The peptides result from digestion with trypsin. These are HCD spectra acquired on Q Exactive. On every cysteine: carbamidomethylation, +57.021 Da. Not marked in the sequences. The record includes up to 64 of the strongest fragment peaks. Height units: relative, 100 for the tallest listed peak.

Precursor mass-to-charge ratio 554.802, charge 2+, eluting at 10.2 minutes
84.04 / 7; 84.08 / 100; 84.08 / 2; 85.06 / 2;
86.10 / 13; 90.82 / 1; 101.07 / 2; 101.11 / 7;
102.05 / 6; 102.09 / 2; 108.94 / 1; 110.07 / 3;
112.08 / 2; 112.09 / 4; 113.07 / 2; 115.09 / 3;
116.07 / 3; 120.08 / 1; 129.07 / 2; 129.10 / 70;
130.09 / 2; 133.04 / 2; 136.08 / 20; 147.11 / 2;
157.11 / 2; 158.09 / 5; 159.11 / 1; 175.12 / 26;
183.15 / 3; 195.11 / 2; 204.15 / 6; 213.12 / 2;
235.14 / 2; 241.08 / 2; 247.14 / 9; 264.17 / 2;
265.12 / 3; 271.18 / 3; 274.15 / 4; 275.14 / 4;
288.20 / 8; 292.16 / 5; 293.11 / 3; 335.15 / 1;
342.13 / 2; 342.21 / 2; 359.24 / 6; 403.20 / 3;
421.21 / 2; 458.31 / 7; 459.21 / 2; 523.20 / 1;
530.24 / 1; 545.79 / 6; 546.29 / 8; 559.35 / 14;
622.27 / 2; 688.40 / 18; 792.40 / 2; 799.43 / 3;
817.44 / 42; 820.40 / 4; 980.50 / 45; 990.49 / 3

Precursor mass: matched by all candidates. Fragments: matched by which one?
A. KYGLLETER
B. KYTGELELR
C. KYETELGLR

C, that is, KYETELGLR.

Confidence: confident
Interpreted peaks:
84.08,imm. K-NH3
980.50,y8
817.44,y7
175.12,y1
136.08,imm. Y
688.40,y6
86.10,imm. L/I
288.20,y2
546.29,precursor-NH3^2+
458.31,y4
84.04,imm. E-H2O
101.11,a1
102.05,imm. E
158.09,y1-NH3
292.16,b2
274.15,b2-H2O
275.14,b2-NH3
112.09,imm. R-NH3
293.11,internal YE
799.43,y7-H2O
271.18,y2-NH3
403.20,b3-H2O
265.12,internal YE-CO
421.21,b3
264.17,a2
157.11,y1-H2O
523.20,internal YETE